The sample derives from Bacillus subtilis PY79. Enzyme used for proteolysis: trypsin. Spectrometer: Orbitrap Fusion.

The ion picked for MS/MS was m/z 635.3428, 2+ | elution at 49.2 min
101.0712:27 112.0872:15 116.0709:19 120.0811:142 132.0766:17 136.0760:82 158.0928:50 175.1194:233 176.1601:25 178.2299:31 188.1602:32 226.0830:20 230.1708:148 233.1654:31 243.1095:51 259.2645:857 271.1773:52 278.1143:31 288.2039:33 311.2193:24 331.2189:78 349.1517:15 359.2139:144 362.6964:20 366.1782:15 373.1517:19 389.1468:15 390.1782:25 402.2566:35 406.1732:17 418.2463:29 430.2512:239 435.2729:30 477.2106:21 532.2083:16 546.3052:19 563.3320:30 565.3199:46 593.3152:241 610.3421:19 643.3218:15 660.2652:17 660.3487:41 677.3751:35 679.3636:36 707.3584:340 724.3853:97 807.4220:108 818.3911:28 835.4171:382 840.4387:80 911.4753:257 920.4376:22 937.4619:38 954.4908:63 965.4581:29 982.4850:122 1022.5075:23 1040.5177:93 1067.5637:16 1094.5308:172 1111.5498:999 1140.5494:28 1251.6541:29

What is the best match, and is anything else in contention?
[TMT6plex]-EAYNQFLR
Est. probability: 99%

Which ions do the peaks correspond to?
101.07 imm(Q), 112.09 imm(R-NH3), 120.08 imm(F), 136.08 imm(Y), 158.09 y1-NH3, 175.12 y1, 230.17 cleaved tag, 243.11 int(NQ), 271.18 y2-NH3, 278.11 int(YN), 288.20 y2, 331.22 a1, 349.15 int(AYN), 359.21 b1, 390.18 int(NQF), 402.26 a2, 406.17 int(YNQ), 418.25 y3-NH3, 430.25 b2, 435.27 y3, 477.21 int(AYNQ), 546.31 y4-NH3, 563.33 y4, 565.32 a3, 593.32 b3, 660.35 y5-NH3, 677.38 y5, 679.36 a4, 707.36 b4, 807.42 a5, 818.39 b5-NH3, 835.42 b5, 840.44 y6, 911.48 y7, 954.49 a6, 965.46 b6-NH3, 982.49 b6